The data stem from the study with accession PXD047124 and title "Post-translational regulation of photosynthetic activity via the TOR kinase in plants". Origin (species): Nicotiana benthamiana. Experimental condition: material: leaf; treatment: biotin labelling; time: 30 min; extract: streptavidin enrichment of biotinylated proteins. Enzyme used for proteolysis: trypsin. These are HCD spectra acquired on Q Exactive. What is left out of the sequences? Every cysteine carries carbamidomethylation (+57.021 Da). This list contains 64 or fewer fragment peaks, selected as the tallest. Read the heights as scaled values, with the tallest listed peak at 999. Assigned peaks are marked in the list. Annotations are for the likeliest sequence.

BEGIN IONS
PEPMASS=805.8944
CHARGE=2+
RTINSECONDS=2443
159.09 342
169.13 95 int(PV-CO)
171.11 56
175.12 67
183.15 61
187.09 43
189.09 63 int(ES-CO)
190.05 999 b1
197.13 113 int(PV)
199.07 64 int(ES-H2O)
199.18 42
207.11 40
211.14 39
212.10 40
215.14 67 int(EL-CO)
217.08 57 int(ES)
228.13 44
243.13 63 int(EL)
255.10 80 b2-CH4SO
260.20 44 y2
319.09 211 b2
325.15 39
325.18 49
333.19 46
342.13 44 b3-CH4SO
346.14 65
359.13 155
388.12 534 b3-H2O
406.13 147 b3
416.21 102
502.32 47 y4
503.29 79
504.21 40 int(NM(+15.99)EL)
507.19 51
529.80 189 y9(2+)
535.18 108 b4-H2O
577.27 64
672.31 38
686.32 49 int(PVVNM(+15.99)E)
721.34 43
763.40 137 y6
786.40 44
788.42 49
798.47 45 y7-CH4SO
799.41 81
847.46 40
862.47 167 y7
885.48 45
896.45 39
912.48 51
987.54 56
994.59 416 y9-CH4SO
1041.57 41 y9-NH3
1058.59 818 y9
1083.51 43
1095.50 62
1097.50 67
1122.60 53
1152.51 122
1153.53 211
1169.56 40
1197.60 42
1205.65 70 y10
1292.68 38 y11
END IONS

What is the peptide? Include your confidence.
1) (+42.01)-M(+15.99)ESFPVVNM(+15.99)ELLK	confident

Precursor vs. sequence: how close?
m/z calculated: 805.8939. Resulting error: +0.7 ppm.

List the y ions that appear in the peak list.
y2, y4, y6, y7, y9, y10 and y11.